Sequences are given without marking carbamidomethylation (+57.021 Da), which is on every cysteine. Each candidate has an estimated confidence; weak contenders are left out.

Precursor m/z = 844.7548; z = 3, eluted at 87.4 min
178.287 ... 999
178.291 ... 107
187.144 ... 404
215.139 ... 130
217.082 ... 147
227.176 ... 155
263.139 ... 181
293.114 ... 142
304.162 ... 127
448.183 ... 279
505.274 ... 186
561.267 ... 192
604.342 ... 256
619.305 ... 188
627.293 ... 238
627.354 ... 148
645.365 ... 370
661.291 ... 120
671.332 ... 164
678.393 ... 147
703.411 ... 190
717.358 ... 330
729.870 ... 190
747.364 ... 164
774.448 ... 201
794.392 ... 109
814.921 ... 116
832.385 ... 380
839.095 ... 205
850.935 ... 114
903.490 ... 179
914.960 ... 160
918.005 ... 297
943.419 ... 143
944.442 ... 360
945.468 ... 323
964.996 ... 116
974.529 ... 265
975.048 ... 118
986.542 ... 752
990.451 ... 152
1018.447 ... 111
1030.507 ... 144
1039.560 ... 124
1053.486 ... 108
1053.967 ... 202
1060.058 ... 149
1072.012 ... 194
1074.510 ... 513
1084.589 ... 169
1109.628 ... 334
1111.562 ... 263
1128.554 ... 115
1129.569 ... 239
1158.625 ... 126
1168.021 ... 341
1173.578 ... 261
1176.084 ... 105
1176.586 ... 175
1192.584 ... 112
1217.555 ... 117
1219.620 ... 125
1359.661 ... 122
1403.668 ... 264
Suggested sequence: ILLSSMPGCAVTEVEIDGVLHEY (prob. 99%)
PTMs: only the fixed ones | Calculated mass: 2531.2288 Da | Precursor mass error: +5.4 ppm | Protein match: DNA-directed RNA polymerase subunit alpha (rpoA, P0A7Z6) | Residues: 46-68 | Taxon: Escherichia coli | Precursor neutral mass: 2531.243 Da | Termini: one end was not made by the enzyme
Peak identities: {"1074.510": "y9", "832.385": "y7", "645.365": "b6", "944.442": "y17++", "717.358": "y6", "945.468": "y8", "448.183": "y3", "1403.668": "y12", "1111.562": "b21++", "1173.578": "y10", "1129.569": "b11", "561.267": "y4", "1176.586": "b22++ 13C", "227.176": "b2", "627.354": "b6-H2O", "1030.507": "b10", "293.114": "y2-H2O", "1359.661": "b13", "1053.486": "y19++", "1176.084": "b22++"}

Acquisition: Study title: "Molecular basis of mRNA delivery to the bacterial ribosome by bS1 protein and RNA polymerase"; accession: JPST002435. The sample was sourced from Escherichia coli. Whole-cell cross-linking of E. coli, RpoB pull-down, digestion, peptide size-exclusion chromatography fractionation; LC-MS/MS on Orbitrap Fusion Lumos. Experimental condition: fraction: peptide SEC fraction 7. The protein sample was treated with trypsin for digestion. MS2 spectra: HCD, acquired on Orbitrap Fusion Lumos.